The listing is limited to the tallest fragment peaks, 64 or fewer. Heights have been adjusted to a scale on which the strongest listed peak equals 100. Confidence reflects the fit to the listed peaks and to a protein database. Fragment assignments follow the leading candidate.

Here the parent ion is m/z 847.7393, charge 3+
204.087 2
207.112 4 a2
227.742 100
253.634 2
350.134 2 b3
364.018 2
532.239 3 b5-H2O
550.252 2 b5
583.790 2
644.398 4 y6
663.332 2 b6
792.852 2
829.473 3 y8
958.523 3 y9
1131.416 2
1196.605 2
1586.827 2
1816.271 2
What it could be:
* SFDSLISSNC(+57.02)TEELENAGVEVLK (good)
Chemical formula: C107H173N27O42S | Monoisotopic mass: 2540.1952 Da | Precursor error: +0.3 ppm | Matched intensity: 17% | Bond coverage: 6 of 22

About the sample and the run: Proteins were subjected to digestion with trypsin. Fragmentation | HCD.